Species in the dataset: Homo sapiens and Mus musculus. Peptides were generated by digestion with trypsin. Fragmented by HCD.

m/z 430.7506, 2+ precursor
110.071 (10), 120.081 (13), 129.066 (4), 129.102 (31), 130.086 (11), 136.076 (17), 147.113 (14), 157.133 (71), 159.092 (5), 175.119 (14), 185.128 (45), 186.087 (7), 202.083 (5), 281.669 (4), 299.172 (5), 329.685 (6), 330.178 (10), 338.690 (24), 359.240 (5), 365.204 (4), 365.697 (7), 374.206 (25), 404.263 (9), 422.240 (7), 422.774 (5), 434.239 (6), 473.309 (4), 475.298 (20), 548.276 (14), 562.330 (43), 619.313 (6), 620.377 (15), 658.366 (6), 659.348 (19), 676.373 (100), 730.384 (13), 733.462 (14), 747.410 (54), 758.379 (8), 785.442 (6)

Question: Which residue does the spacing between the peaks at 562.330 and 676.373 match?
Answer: Peak-to-peak difference 114.043; matches asparagine (N), residue mass 114.043.

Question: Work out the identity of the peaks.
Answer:
147.113,y(1) +K
404.263,y(3) +TR
475.298,y(4) +A
562.330,y(5) +S
281.669,y(5) 2+
676.373,y(6) +N
338.690,y(6) 2+
747.410,y(7) +A
374.206,y(7) 2+
185.128,b(2) +LA
299.172,b(3) +N
129.102,y(1)-H2O
130.086,y(1)-NH3
658.366,y(6)-H2O
659.348,y(6)-NH3
329.685,y(6)-H2O 2+
330.178,y(6)-NH3 2+
730.384,y(7)-NH3
365.204,y(7)-H2O 2+
365.697,y(7)-NH3 2+
157.133,a(2)
422.240,p-NH3 2+
186.087,internal AN
202.083,internal NS

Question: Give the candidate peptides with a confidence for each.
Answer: LANSATRK
How sure: 99%